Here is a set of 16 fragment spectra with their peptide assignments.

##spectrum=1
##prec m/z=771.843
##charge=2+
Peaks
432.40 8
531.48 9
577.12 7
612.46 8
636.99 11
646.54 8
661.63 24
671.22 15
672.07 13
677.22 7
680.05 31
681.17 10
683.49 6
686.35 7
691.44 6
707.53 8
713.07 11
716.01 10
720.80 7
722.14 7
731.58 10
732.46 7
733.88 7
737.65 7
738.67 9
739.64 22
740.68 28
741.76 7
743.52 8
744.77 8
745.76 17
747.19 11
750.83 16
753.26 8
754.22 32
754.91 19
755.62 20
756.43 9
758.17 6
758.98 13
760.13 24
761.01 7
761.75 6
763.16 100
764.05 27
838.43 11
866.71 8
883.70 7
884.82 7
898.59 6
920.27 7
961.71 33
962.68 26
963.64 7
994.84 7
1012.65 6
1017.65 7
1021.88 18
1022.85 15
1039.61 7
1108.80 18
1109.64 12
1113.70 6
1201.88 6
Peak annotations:
- 432.40: y4
- 531.48: y5
- 646.54: y6
- 961.71: y9
- 680.05: y12 2+
- 763.16: prec-H2O 2+
Rank 1: LASYM(+15.99)GEEDVNNGK
Certainty: fairly high

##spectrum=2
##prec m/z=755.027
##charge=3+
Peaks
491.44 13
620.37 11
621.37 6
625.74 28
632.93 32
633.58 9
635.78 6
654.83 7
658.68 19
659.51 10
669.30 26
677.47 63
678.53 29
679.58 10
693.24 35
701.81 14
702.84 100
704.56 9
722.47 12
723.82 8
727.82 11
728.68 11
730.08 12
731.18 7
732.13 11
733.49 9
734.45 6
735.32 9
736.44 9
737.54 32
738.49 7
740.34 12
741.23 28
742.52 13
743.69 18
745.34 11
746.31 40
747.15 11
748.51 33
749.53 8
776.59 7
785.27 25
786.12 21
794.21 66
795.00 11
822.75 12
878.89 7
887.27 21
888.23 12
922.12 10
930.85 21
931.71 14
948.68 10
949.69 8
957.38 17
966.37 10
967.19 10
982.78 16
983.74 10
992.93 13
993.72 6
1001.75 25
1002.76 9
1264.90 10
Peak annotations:
- 491.44: y5
- 620.37: y6
- 677.47: y7
- 748.51: y8
- 948.68: y10
- 658.68: b12 2+
- 701.81: b13 2+
- 794.21: b15 2+
- 822.75: b16 2+
- 887.27: b17 2+
- 930.85: b18 2+
- 966.37: b19 2+
- 1001.75: b20 2+
- 621.37: y6 isotope
- 678.53: y7 isotope
- 749.53: y8 isotope
- 949.69: y10 isotope
Rank 1: DGSLNEIHYTNASLAGESAASR
Certainty: fairly high

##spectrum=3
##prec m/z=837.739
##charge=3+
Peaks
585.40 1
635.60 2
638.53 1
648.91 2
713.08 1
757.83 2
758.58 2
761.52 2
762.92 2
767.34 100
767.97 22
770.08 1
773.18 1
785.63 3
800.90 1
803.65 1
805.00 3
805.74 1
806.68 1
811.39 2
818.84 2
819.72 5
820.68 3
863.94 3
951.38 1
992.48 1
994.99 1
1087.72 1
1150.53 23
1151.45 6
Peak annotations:
- 648.91: y14 2+
- 1150.53: y23 2+
- 767.34: y23 3+
- 863.94: b18 2+
Rank 1: IVPADDTEFVKPGGGGADPEAPESR
Certainty: fairly high

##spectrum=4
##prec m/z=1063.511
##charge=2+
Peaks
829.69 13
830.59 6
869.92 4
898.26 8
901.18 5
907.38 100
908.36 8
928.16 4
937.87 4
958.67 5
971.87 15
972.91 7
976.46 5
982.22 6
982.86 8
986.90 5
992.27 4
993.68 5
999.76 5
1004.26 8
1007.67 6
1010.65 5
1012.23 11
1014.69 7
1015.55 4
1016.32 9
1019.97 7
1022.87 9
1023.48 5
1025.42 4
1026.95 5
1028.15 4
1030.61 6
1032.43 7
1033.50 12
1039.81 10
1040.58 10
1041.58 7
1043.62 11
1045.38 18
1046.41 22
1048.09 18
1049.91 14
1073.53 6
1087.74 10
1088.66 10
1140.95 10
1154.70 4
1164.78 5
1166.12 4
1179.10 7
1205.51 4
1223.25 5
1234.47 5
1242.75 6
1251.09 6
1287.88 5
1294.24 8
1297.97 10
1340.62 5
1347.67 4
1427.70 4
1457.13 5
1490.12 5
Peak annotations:
- 829.69: y7
- 958.67: y8
- 1087.74: y9
- 1287.88: y11
- 907.38: y16 2+
- 971.87: y17 2+
- 1039.81: b10
- 1297.97: b12
- 898.26: y16-H2O 2+
- 830.59: y7 isotope
Rank 1: ALEPPETTTVEEPAEVEER
Certainty: fairly high

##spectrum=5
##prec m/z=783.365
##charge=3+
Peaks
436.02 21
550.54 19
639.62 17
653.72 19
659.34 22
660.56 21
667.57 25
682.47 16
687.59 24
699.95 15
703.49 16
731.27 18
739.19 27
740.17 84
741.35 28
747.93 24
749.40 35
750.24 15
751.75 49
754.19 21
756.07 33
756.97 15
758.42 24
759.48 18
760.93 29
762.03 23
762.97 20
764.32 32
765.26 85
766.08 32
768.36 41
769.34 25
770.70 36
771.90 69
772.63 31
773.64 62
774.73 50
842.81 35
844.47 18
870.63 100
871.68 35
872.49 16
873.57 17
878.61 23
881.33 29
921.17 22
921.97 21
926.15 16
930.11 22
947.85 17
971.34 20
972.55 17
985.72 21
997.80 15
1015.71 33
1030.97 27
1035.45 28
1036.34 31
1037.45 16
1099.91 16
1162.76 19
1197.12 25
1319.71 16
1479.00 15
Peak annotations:
- 659.34: y6
- 773.64: y7
- 870.63: y8
- 436.02: y8 2+
- 985.72: y9
- 550.54: y10 2+
- 667.57: y12 2+
- 1015.71: b8
- 1162.76: b9
- 682.47: b11 2+
- 1479.00: b12
- 740.17: b12 2+
- 881.33: b15 2+
- 871.68: y8 isotope
Rank 1: VLHQQM(+15.99)DFFSNDPNADAINR
Certainty: fairly high

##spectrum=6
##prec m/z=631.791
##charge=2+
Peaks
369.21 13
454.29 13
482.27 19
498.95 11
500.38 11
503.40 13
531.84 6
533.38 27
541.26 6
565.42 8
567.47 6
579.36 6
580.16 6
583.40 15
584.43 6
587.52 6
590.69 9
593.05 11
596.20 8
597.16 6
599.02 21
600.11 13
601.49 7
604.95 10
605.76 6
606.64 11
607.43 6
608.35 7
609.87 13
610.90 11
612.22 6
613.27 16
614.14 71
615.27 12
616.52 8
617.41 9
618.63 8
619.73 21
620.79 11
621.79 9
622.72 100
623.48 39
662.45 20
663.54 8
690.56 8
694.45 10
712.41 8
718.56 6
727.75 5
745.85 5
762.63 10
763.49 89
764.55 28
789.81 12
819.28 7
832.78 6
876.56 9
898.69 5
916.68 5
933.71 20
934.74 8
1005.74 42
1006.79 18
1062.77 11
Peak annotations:
- 533.38: y5
- 662.45: y6
- 763.49: y7
- 876.56: y8
- 933.71: y9
- 1062.77: y10
- 531.84: y10 2+
- 567.47: y11 2+
- 500.38: b5
- 601.49: b6
- 369.21: b4-H2O
- 482.27: b5-H2O
- 583.40: b6-H2O
- 712.41: b7-H2O
- 622.72: prec-H2O 2+
- 584.43: b6-H2O isotope
- 663.54: y6 isotope
- 764.55: y7 isotope
- 934.74: y9 isotope
Rank 1: EAEGLTEGEAEK
Certainty: high

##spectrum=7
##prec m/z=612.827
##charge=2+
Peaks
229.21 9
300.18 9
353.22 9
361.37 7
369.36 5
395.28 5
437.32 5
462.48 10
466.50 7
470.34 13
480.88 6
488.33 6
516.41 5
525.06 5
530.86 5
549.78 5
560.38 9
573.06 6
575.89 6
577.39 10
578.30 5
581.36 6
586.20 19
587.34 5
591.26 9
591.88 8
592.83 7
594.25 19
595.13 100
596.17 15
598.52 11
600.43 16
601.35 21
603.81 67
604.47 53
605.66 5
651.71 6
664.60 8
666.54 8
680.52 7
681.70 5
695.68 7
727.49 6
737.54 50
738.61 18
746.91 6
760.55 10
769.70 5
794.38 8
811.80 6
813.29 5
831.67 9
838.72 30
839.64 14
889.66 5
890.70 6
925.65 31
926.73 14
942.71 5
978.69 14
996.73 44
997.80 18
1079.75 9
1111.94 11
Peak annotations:
- 361.37: y3
- 462.48: y4
- 680.52: y6
- 737.54: y7
- 838.72: y8
- 925.65: y9
- 996.73: y10
- 229.21: b2
- 300.18: b3
- 488.33: b5
- 978.69: y10-H2O
- 470.34: b5-H2O
- 598.52: b7-H2O
- 603.81: prec-H2O 2+
- 738.61: y7 isotope
- 839.64: y8 isotope
- 926.73: y9 isotope
- 997.80: y10 isotope
Rank 1: IDASTGAFTTLK
Certainty: high

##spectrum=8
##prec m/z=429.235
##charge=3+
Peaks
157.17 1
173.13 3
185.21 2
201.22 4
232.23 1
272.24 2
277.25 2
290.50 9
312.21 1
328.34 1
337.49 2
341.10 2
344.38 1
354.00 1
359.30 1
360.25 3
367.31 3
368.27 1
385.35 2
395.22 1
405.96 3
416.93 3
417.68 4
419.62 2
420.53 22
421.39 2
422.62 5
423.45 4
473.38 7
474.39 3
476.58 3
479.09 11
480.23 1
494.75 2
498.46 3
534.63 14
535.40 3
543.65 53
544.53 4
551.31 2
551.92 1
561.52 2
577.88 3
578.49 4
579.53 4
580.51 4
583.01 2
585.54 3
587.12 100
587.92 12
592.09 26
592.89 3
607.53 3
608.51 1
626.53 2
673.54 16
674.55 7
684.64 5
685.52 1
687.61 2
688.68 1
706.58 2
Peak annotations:
- 479.09: y9 2+
- 543.65: y10 2+
- 587.12: y11 2+
- 290.50: b5 2+
- 173.13: a2
- 534.63: b10 2+ or y10-H2O 2+
Rank 1: LSEIHVNGAFAK
Certainty: high

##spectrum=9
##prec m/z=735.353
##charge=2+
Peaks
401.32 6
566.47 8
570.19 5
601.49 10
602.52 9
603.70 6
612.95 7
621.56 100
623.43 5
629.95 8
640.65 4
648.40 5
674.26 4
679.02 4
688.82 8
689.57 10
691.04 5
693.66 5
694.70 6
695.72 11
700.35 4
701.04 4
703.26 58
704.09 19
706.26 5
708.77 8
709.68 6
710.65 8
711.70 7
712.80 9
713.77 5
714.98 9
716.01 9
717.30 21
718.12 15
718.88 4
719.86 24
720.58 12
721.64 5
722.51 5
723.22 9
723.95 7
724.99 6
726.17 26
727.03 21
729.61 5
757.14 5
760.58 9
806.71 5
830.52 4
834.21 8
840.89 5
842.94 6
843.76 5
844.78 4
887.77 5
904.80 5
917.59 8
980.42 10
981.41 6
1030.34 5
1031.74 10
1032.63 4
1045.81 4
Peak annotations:
- 566.47: y4
- 729.61: y5
- 830.52: y6
- 917.59: y7
- 1031.74: y8
- 621.56: y10 2+
- 623.43: b6-NH3
- 1032.63: y8 isotope
Rank 1: LDPLNSTYYNNR
Certainty: high

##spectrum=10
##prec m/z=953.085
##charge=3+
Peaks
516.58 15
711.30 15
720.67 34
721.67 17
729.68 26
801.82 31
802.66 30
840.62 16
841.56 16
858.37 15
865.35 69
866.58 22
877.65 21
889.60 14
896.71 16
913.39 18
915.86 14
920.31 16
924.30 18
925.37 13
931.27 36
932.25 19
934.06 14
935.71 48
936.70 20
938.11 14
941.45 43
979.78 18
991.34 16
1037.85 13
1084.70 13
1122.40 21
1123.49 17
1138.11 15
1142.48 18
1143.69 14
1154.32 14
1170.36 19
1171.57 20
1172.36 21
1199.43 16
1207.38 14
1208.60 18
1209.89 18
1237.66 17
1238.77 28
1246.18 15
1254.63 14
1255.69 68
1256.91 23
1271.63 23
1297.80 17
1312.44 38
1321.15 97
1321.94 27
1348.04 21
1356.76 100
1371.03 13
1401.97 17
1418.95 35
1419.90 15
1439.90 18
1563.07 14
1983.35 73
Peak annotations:
- 516.58: y5
- 877.65: y8
- 1208.60: y11
- 1439.90: y14
- 720.67: y14 2+
- 801.82: y15 2+
- 858.37: y16 2+
- 915.86: y17 2+
- 1254.63: y23 2+
- 1348.04: y25 2+
- 913.39: b8
- 1142.48: b10
- 1255.69: b11
- 1418.95: b12
- 991.34: b18 2+
- 1122.40: b20 2+
- 1171.57: b21 2+
- 1207.38: b22 2+
- 1237.66: b11-H2O
- 1238.77: b11-NH3
- 729.68: b13-H2O 2+
- 1419.90: b12 isotope
Rank 1: YSVGIDDYDNLYGSSDDTDM(+15.99)VAQVAK
Certainty: fairly high

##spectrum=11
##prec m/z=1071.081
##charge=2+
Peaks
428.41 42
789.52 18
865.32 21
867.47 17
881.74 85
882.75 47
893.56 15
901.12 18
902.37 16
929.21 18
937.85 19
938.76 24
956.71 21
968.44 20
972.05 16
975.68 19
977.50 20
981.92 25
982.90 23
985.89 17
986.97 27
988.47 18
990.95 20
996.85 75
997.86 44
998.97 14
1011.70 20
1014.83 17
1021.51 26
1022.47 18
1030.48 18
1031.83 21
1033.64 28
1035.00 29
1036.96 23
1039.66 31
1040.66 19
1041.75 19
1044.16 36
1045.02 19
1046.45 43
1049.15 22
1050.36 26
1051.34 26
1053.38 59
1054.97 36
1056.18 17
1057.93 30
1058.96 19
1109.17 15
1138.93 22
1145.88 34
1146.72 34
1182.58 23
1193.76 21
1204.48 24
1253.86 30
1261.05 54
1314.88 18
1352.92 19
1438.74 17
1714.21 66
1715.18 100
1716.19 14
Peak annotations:
- 881.74: y8
- 996.85: y9
- 1138.93: y11
- 1253.86: y12
- 1352.92: y13
- 1714.21: y16
- 789.52: b8
- 1145.88: b12
- 1261.05: b13
- 985.89: b10-H2O
- 428.41: b5 or y4
- 882.75: y8 isotope
- 997.86: y9 isotope
Rank 1: GVSAIVYVVDAADPENIPIAK
Certainty: fairly high

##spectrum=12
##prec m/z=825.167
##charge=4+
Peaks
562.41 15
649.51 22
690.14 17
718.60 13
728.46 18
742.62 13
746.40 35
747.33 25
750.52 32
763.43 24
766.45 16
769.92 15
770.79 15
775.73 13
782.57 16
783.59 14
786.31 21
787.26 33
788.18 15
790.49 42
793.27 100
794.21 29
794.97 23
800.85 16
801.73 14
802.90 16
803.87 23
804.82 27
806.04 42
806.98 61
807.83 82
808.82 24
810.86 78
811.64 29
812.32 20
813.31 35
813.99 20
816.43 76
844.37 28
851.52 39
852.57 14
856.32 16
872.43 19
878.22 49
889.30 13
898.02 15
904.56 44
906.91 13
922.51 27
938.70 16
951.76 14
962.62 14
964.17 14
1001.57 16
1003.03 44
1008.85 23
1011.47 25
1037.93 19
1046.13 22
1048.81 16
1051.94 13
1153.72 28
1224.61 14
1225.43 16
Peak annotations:
- 562.41: y5
- 649.51: y6
- 750.52: y7
- 851.52: y8
- 922.51: y9
- 1011.47: y20 2+
- 690.14: b14 2+
- 746.40: b15 2+
- 898.02: b18 2+
- 1224.61: b25 2+
- 852.57: y8 isotope
Rank 1: STAAVEDHKPVAATIDTSKPITAAATTSDGDQK
Certainty: fairly high

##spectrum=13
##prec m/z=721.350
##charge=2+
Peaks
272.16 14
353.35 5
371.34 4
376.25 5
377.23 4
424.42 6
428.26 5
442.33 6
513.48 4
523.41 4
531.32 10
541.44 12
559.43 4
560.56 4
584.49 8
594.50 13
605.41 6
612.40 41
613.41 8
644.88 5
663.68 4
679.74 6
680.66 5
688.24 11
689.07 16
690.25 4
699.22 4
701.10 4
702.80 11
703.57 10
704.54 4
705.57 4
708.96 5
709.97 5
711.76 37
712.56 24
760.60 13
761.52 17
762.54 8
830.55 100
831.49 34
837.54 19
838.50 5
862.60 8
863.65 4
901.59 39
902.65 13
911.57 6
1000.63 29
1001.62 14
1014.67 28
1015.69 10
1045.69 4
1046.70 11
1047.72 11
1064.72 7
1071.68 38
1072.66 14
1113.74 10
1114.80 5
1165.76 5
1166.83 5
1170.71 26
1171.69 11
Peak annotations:
- 531.32: y5
- 830.55: y8
- 901.59: y9
- 1014.67: y10
- 1113.74: y11
- 428.26: b5
- 541.44: b6
- 612.40: b7
- 911.57: b10
- 523.41: b6-H2O
- 594.50: b7-H2O
- 584.49: a7
- 613.41: b7 isotope
- 831.49: y8 isotope
- 902.65: y9 isotope
- 1015.69: y10 isotope
- 1114.80: y11 isotope
Rank 1: GDGVVLAPSDPSDGR
Certainty: fairly high

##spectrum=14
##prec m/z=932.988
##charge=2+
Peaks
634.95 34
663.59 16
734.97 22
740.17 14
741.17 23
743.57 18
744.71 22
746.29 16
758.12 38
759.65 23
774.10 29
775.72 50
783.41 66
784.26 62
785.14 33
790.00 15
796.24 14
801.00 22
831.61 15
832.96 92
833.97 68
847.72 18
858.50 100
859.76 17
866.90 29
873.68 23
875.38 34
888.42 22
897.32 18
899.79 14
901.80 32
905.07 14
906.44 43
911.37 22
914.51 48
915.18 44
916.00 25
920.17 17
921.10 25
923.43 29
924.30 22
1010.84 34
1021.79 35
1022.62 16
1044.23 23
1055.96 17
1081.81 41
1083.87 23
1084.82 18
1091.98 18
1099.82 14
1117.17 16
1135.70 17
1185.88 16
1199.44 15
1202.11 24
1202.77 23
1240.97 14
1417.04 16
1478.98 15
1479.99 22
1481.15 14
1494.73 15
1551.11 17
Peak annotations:
- 744.71: y7
- 1010.84: y9
- 1081.81: y10
Rank 1: DTLVELLAEHTGNPVEK
Certainty: fairly high

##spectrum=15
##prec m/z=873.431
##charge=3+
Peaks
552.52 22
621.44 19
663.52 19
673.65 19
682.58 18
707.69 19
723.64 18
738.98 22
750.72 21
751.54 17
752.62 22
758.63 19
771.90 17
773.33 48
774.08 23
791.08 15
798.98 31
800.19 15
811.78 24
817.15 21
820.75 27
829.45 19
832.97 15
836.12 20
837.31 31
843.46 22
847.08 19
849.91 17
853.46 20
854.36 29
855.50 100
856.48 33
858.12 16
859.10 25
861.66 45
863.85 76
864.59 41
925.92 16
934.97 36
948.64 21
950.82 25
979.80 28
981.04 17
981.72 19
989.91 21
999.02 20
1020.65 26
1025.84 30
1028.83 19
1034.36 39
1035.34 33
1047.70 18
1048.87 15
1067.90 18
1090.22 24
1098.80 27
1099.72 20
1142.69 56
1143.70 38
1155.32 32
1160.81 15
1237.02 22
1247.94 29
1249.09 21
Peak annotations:
- 552.52: y4
- 864.59: y7
- 1142.69: y9
- 836.12: y14 2+
- 1067.90: y18 2+
- 948.64: b8
- 1047.70: b9
- 682.58: b12 2+
- 738.98: b13 2+
- 820.75: b14 2+
- 1034.36: b18 2+
- 1098.80: b19 2+
- 1155.32: b20 2+
- 1237.02: b21 2+
- 1143.70: y9 isotope
Rank 1: HFTVQTYAVNSDIYDIQAEIYK
Certainty: high

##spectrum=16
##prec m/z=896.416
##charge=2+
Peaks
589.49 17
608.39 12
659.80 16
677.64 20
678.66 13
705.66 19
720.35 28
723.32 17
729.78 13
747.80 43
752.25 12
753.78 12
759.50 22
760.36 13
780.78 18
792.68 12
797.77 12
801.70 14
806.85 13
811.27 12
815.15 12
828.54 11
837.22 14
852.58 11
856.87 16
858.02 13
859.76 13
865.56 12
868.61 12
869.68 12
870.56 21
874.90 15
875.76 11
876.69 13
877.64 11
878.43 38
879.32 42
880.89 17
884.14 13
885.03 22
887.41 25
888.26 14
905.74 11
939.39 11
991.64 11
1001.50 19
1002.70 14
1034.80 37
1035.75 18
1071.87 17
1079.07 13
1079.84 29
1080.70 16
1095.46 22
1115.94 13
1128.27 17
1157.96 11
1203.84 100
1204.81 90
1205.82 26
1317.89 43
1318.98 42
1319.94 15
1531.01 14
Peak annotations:
- 677.64: y5
- 991.64: y8
- 1203.84: y10
- 1317.89: y11
- 780.78: y13 2+
- 589.49: b5
- 801.70: b7
- 1204.81: y10 isotope
- 1318.98: y11 isotope
Rank 1: TMEINPDNSIMEELR
Certainty: fairly high

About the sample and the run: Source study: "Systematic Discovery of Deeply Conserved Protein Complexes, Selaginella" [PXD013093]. This one is from Selaginella moellendorffii. Digested with trypsin. These spectra were measured on Orbitrap Fusion Lumos. Fragment m/z values are accurate only to about 0.5.